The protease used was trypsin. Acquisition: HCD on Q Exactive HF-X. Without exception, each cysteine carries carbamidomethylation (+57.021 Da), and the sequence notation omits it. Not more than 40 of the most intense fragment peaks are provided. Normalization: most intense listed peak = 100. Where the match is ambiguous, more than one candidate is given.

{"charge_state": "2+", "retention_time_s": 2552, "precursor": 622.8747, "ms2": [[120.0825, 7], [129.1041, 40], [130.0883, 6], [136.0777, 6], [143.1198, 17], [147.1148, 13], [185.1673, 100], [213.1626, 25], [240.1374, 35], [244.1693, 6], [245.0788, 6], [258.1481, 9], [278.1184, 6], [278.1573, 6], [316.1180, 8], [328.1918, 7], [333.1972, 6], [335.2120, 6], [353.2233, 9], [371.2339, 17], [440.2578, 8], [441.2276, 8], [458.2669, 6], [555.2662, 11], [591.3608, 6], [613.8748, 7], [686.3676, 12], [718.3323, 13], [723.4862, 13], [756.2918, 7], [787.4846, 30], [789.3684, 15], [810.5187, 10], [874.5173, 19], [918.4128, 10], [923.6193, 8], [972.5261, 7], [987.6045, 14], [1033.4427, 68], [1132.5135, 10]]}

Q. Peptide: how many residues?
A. Peptide length = 11 residues.

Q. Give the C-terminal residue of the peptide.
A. Lysine, K.

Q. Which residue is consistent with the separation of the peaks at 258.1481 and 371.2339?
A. The spacing comes out at 113.0858. That corresponds to leucine or isoleucine (L/I), residue mass 113.0841.

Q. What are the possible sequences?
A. {"EKLSPVLAM[+15.9949]IK": "99%"}

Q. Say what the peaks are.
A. 129.1041 -> y1-H2O | 130.0883 -> y1-NH3 | 147.1148 -> y1 | 240.1374 -> b2-H2O | 258.1481 -> b2 | 353.2233 -> b3-H2O | 371.2339 -> b3 | 440.2578 -> b4-H2O | 458.2669 -> b4 | 591.3608 -> y5 | 613.8748 -> parent-H2O²⁺ | 723.4862 -> y7-CH4SO | 787.4846 -> y7 | 810.5187 -> y8-CH4SO | 874.5173 -> y8 | 987.6045 -> y9
Likely also present: LVDEAYNYMK (2+), giving 213.1626 -> b2 | 278.1573 -> y2 | 328.1918 -> b3 | 555.2662 -> y4 | 718.3323 -> y5 | 789.3684 -> y6 | 918.4128 -> y7 | 1033.4427 -> y8 | 1132.5135 -> y9